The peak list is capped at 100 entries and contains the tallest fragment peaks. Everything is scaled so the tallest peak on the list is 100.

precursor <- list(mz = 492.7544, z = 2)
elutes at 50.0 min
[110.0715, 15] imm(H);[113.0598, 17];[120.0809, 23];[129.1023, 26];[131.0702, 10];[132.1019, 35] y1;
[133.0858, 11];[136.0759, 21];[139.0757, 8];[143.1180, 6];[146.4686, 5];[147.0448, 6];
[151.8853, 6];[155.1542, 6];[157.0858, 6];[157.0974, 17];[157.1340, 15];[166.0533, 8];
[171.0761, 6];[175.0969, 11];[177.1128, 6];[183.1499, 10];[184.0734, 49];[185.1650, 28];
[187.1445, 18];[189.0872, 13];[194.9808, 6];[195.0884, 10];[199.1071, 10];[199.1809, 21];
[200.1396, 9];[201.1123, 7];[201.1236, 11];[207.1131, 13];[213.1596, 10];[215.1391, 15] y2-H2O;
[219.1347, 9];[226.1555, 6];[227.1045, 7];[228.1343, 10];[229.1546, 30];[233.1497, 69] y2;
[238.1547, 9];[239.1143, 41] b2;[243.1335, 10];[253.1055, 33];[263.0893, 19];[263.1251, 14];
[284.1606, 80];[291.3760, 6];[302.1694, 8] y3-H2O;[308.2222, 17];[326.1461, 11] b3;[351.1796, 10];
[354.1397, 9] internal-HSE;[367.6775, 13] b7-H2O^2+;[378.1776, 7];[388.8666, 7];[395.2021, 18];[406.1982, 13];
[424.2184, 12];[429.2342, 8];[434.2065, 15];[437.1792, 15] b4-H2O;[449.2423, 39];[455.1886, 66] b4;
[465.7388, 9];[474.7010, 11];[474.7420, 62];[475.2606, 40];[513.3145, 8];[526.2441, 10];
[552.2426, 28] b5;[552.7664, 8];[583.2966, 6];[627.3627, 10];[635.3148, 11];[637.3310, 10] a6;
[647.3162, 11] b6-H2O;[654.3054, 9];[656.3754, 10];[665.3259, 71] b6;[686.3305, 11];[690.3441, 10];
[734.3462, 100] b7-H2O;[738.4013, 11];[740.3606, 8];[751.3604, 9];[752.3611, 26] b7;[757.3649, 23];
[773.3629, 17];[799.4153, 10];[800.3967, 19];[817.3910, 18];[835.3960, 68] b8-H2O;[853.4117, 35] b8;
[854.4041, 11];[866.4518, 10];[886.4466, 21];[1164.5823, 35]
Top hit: THSEPLSTI (0.99)
Modifications: none; Molecular formula: C42H69N11O16; Error: +1.9 ppm; Bond coverage: 7 of 8; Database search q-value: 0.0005; Taxon: Homo sapiens; Measured neutral mass: 983.494 Da; Residues whose order the peaks leave open: T1-H2

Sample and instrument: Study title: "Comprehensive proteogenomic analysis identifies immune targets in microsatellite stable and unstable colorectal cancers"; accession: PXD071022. Sampled organism(s): Homo sapiens. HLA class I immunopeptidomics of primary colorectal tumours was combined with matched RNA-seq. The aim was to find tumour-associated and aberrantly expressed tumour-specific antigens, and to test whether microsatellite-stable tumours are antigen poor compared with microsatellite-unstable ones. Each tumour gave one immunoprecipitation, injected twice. Protease: none. Analysis was carried out on Orbitrap Ascend.